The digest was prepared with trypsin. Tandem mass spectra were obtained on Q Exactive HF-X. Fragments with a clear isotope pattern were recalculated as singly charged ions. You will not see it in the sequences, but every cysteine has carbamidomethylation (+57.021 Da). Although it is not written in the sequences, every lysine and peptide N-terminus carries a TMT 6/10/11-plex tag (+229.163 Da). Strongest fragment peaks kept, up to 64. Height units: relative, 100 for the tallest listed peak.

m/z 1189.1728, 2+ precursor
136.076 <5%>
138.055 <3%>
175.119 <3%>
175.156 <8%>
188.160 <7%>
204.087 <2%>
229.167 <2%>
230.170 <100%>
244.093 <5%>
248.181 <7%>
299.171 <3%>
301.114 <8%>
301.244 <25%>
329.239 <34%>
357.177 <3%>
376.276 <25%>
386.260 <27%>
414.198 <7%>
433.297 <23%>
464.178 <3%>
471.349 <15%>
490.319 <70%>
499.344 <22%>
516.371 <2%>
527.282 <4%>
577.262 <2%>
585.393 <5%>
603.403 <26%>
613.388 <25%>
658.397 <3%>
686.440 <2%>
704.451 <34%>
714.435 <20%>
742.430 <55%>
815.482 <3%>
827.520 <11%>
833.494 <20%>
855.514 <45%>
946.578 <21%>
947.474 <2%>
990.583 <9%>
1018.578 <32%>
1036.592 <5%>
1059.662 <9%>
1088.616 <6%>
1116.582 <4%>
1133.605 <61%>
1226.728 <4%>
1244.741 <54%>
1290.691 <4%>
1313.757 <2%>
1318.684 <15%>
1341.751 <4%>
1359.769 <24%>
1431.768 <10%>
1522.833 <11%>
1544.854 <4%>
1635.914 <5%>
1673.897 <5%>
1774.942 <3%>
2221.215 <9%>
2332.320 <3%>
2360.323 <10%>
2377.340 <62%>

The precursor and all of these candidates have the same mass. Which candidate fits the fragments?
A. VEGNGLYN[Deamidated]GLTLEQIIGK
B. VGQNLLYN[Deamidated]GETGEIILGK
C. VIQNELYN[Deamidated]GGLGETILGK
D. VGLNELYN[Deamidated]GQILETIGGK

The answer is D, VGLNELYN[Deamidated]GQILETIGGK. Looking at matched b and y ions, we get 3 for A, 6 for B, 7 for C and 25 for D.

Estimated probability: 99%
Peak identities:
136.076 immonium Y
230.170 cleaved tag
244.093 internal NE
299.171 internal GQI
301.114 internal N[Deamidated]GQ
301.244 a1+
329.239 b1+
357.177 internal LNE
376.276 y1+
386.260 b2+
414.198 internal GLNE
433.297 y2+
464.178 internal YN[Deamidated]GQ
471.349 a3+
490.319 y3+
499.344 b3+
585.393 y4-H2O+
603.403 y4+
613.388 b4+
686.440 y5-H2O+
704.451 y5+
714.435 a5+
742.430 b5+
815.482 y6-H2O+
827.520 a6+
833.494 y6+
855.514 b6+
946.578 y7+
990.583 a7+
1018.578 b7+
1059.662 y8+
1116.582 b8-NH3+
1133.605 b8+
1226.728 y10-H2O+
1244.741 y10+
1290.691 a10+
1318.684 b10+
1341.751 y11-H2O+
1359.769 y11+
1431.768 b11+
1522.833 y12+
1544.854 b12+
1635.914 y13+
1673.897 b13+
1774.942 b14+
2377.340 p+